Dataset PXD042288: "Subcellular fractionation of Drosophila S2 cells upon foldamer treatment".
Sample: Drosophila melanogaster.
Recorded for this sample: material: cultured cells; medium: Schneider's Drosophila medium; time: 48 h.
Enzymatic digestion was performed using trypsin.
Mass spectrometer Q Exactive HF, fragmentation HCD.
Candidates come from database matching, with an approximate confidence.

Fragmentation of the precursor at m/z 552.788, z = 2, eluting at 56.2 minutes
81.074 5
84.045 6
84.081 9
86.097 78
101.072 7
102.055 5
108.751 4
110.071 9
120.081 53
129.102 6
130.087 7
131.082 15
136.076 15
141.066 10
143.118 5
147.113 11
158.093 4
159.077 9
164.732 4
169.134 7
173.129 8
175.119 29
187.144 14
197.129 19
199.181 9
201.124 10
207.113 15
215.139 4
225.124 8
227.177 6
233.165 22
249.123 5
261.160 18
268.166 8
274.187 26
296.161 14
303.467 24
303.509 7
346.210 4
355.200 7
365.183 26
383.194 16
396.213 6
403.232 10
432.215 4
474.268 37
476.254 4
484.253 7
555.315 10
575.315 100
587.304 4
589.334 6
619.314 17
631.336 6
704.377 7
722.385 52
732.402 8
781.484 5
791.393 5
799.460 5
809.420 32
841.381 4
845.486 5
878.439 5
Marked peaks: y5 (575.315); immonium L/I (86.097); immonium F (120.081); y6 (722.385); y4 (474.268); y7 (809.420); y1 (175.119); b4-H2O (365.183); y2 (274.187); a2 (197.129); b4 (383.194); int AS-CO (131.082); b2-H2O (207.113); b3 (296.161); int AS-H2O (141.066); y3 (403.232); int AS (159.077); a3 (268.166); b2 (225.124); y6-H2O (704.377); a4 (355.200); immonium Q (101.072); a1 (84.045); int FT (249.123); immonium E (102.055); y1-NH3 (158.093); y8-NH3²⁺ (432.215)
Best match: (pyro)-QLASFTAEVR (prob. 99%)
Molecular formula: C49H77N13O16
Theoretical neutral mass: 1103.5611 Da
Cleavages seen: 8 of 9
Neutral mass: 1103.561 Da
Order not fixed by the main ion series: Q1-L2